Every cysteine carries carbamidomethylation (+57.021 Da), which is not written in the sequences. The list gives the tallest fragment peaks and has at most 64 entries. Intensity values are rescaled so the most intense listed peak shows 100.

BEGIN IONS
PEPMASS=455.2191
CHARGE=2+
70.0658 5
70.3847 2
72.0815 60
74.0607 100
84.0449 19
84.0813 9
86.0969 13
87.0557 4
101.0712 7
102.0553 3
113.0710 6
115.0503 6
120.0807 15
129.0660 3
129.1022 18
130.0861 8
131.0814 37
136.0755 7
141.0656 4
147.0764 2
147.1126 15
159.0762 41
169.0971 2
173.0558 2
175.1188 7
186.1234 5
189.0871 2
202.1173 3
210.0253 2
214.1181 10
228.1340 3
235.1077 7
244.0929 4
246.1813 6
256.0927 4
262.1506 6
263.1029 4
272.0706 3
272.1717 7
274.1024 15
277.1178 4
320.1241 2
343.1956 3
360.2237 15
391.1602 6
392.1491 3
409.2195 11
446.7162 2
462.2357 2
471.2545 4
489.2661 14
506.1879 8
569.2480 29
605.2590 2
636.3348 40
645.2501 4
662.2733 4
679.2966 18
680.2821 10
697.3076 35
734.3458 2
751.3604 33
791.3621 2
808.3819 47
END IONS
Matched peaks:
72.0815 → imm V
74.0607 → a(1)
84.0449 → imm E-H2O
84.0813 → imm K-NH3
87.0557 → imm N
102.0553 → imm E
120.0807 → imm F
129.1022 → y(1)-H2O
130.0861 → y(1)-NH3
131.0814 → a(2)
141.0656 → b(2)-H2O
147.1126 → y(1)
159.0762 → b(2)
173.0558 → internal-GD
186.1234 → internal-NV-CO
214.1181 → internal-NV
235.1077 → internal-DF-CO
244.0929 → internal-EN
246.1813 → y(2)
256.0927 → b(3)-H2O
263.1029 → internal-DF
274.1024 → b(3)
277.1178 → internal-FE
320.1241 → internal-GDF
343.1956 → y(3)-NH3
360.2237 → y(3)
391.1602 → internal-FEN
471.2545 → y(4)-H2O
489.2661 → y(4)
506.1879 → internal-DFEN
636.3348 → y(5)
751.3604 → y(6)
791.3621 → y(7)-NH3
808.3819 → y(7)
Candidates:
  TGDFENVK | secure
Modified residues: none
Monoisotopic mass: 908.4240 Da
Mass error: -0.3 ppm
Cleavages seen: 7 of 7
From protein: T9SS sorting signal type C domain-containing protein (SAMN05444388_1341, A0A1M5WDX0)
Protein positions: 379-386
Taxon: Flavobacterium johnsoniae
Stretches of unproven order: none

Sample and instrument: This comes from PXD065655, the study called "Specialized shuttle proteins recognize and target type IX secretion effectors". Source organism: Flavobacterium johnsoniae. Sample conditions: strain: CJ1827 (streptomycin-resistant derivative of ATCC 17061); material: cell lysate; medium: Casitone Yeast Extract (CYE); extract: anti-GFP co-immunoprecipitation after DSSO cross-linking. The digest was prepared with trypsin. Instrument: Q Exactive Plus. Where isotope peaks gave a fragment's charge, it was converted to its singly charged m/z.